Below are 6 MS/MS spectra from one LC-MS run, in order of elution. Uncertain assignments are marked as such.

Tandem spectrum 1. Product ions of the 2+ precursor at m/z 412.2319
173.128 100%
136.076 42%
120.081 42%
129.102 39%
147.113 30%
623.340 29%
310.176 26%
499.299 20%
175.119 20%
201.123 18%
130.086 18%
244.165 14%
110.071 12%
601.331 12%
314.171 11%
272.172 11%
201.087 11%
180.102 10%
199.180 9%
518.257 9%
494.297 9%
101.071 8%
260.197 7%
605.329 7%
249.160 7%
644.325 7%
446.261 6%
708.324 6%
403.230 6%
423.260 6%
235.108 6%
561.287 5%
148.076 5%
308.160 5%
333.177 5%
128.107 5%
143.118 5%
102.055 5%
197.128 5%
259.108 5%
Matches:
* TVEALYK | 0.90
Fragment ions:
| m/z | ion |
|---|---|
| 102.055 | imm. E |
| 129.102 | y1-H2O |
| 130.086 | y1-NH3 |
| 136.076 | imm. Y |
| 147.113 | y1 |
| 173.128 | a2 |
| 201.087 | int(EA) |
| 201.123 | b2 |
| 310.176 | y2 |
| 314.171 | int(EAL) |
| 403.230 | precursor-H2O²⁺ |
| 423.260 | y3 |
| 494.297 | y4 |
| 605.329 | y5-H2O |
| 623.340 | y5 |

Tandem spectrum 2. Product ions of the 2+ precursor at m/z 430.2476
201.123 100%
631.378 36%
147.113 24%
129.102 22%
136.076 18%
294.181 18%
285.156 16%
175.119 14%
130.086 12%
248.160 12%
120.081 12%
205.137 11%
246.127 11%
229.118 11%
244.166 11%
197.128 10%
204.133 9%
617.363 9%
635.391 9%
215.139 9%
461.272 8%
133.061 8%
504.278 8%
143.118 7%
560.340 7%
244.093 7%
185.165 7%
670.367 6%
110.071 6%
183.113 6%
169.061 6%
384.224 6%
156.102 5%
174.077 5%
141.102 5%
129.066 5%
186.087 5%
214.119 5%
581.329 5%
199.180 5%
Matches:
* DIAVNVTK | 0.90
Fragment ions:
| m/z | ion |
|---|---|
| 129.102 | y1-H2O |
| 130.086 | y1-NH3 |
| 147.113 | y1 |
| 201.123 | a2 |
| 214.119 | int(VN) |
| 229.118 | b2 |
| 248.160 | y2 |
| 285.156 | int(AVN) |
| 384.224 | int(AVNV) |
| 461.272 | y4 |
| 560.340 | y5 |
| 631.378 | y6 |

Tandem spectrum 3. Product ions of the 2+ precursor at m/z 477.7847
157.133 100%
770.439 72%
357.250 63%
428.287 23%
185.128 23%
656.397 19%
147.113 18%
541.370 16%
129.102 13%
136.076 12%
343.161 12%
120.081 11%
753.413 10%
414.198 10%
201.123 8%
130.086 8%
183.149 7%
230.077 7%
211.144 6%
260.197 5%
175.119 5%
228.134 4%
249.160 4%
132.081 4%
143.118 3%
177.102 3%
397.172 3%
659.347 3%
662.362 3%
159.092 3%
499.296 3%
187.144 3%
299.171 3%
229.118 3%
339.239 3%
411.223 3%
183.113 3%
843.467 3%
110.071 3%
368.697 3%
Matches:
* ALDNLPLAK | 0.60
* ALNDLPLAK | 0.20
These differ by one swap of neighbours.
Fragment ions for the first candidate:
| m/z | ion |
|---|---|
| 129.102 | y1-H2O |
| 130.086 | y1-NH3 |
| 147.113 | y1 |
| 157.133 | a2 |
| 183.149 | int(LP-CO) |
| 185.128 | b2 |
| 201.123 | y2-NH3 |
| 211.144 | int(LP) |
| 228.134 | int(NL) |
| 229.118 | int(LD) |
| 230.077 | int(DN) |
| 343.161 | int(LDN) |
| 397.172 | b4-NH3 |
| 414.198 | b4 |
| 428.287 | y4 |
| 541.370 | y5 |
| 753.413 | y7-NH3 |
| 770.439 | y7 |

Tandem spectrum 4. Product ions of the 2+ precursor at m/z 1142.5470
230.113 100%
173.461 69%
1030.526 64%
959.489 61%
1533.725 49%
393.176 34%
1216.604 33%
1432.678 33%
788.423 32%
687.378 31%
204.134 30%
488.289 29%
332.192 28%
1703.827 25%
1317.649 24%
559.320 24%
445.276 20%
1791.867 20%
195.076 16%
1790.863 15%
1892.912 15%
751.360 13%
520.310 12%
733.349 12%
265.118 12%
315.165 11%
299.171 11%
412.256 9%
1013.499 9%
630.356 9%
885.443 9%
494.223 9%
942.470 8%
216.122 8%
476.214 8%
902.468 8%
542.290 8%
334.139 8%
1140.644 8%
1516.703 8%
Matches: no confident match

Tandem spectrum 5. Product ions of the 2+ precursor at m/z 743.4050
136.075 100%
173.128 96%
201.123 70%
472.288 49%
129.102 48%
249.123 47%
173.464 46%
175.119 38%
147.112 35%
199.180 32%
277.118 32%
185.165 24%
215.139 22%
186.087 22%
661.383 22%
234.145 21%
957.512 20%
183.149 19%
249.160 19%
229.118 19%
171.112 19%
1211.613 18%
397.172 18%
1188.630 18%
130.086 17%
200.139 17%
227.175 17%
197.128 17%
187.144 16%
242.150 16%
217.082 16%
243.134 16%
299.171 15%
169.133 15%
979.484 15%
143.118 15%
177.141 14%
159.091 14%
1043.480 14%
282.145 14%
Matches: not identified

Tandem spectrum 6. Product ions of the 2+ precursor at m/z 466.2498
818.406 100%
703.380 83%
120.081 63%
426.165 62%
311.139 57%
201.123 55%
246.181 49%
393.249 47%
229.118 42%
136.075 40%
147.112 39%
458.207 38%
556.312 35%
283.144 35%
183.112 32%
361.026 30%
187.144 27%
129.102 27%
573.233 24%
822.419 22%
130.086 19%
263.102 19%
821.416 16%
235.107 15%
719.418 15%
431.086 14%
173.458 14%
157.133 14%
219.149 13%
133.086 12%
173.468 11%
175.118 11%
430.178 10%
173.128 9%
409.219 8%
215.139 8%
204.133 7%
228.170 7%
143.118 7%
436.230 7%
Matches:
* IDFYFVK | 0.95
Fragment ions:
| m/z | ion |
|---|---|
| 120.081 | imm. F |
| 129.102 | y1-H2O |
| 130.086 | y1-NH3 |
| 136.075 | imm. Y |
| 147.112 | y1 |
| 201.123 | a2 |
| 228.170 | y2-H2O |
| 229.118 | b2 |
| 235.107 | int(DF-CO) |
| 246.181 | y2 |
| 263.102 | int(DF) |
| 283.144 | int(FY-CO) |
| 311.139 | int(FY) |
| 393.249 | y3 |
| 426.165 | int(DFY) |
| 458.207 | int(FYF) |
| 556.312 | y4 |
| 573.233 | int(DFYF) |
| 703.380 | y5 |
| 818.406 | y6 |

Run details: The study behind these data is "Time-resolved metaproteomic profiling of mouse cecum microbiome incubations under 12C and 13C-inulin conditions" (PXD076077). The peptides result from digestion with trypsin. MS2 spectra: HCD, acquired on Orbitrap Fusion.